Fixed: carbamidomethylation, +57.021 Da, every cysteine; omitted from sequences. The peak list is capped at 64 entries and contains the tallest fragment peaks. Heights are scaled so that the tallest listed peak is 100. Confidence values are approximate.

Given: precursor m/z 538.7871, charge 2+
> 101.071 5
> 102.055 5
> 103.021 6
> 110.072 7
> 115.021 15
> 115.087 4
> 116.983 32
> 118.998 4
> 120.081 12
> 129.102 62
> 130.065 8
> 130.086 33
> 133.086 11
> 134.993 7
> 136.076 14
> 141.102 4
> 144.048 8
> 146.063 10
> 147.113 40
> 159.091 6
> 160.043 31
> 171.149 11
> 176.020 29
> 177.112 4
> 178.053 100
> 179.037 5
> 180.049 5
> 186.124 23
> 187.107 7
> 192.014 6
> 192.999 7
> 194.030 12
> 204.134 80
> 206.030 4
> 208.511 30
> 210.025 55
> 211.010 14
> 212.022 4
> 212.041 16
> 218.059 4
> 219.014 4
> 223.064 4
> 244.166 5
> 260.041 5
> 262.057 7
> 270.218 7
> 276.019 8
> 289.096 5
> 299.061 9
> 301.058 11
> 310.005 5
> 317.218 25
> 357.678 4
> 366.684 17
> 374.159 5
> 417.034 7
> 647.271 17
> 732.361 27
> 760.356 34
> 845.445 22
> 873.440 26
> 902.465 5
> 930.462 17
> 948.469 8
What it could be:
  GCRWSILGK (confident, 99%)
Modified residues: only the fixed ones; Chemical formula: C47H77N15O12S; Calculated mass: 1075.5597 Da; Precursor mass error: -0.0 ppm; Bonds covered: 6 of 8; Measured neutral mass: 1075.560 Da
Fragment matches: 147.113 is y1, 204.134 is y2, 317.218 is y3, 218.059 is b2, 374.159 is b3, 647.271 is b5, 760.356 is b6, 873.440 is b7, 930.462 is b8, 129.102 is y1-H2O, 130.086 is y1-NH3, 186.124 is y2-H2O, 187.107 is y2-NH3, 732.361 is a6, 845.445 is a7, 902.465 is a8, 159.091 is immonium W

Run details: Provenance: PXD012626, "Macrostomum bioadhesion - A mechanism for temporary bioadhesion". Sample source (organism): Macrostomum lignano. Sample details: strain: DV1; material: adhesive footprints. Proteolysis was carried out with trypsin. Acquisition: HCD on Q Exactive.